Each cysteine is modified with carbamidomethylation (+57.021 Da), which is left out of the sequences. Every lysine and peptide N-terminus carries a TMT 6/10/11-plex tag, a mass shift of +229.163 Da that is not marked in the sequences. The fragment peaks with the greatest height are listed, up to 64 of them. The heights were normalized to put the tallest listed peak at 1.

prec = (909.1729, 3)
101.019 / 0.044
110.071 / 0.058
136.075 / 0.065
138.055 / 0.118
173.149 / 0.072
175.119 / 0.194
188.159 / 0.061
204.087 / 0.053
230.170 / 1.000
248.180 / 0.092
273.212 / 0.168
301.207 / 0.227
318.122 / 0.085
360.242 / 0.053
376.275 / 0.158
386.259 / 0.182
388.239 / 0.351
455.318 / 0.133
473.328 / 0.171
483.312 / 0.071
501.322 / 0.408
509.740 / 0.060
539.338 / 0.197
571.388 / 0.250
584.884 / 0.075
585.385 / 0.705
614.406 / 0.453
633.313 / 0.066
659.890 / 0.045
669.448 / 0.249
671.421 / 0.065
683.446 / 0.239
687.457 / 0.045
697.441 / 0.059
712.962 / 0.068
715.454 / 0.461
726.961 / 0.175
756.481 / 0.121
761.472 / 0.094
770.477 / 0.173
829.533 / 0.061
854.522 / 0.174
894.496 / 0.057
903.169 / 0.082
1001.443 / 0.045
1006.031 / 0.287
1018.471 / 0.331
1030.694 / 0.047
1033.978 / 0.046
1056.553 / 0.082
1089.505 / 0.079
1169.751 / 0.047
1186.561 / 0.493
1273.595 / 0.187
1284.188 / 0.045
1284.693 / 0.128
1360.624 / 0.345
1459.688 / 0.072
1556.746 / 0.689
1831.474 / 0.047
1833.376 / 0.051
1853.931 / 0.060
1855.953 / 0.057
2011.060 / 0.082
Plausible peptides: {"ASILTPKPVSSPAPSSNGQLCR": "99%"}
Modifications: only the fixed ones
Elemental formula: C112[13C]8H203N31[15N]2O36S
Error: -1.1 ppm
Intensity explained: 78%
Cleavages seen: 14 of 21
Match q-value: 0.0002
Protein's organism: Mus musculus
Measured neutral mass: 2724.497 Da
Order not fixed by the main ion series: P6-K7, P14-N17, G18-C21
Fragment annotation:
230.17,intact tag
585.39,b7++
1556.75,y15
1186.56,y11
715.45,b5
614.41,b4
501.32,b3
388.24,b2
1360.62,y13
1018.47,y9
1006.03,y17++
669.45,internal LTPK
683.45,b9++
301.21,b1
175.12,y1
1273.60,y12
726.96,b10++
854.52,b13++
770.48,b11++
473.33,a3
273.21,a1
455.32,internal PK
761.47,b11-H2O++
318.12,y2-NH3
1056.55,y18++
903.17,precursor-H2O+++
2011.06,y17
1089.51,y10
1459.69,y14
483.31,b3-H2O
633.31,y5
509.74,y9++
697.44,b5-H2O
360.24,a2
1001.44,y9-NH3
687.46,a5

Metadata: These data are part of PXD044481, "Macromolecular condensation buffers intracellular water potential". Organism(s): Mus musculus. The sample: material: primary lung fibroblasts; tmt channels: control, hypoosmotic, hyperosmotic, low temperature, high temperature (duplicates) mixed in one run. Protease for the digest: trypsin. The mass spectrometer used was Q Exactive, with HCD as the fragmentation method.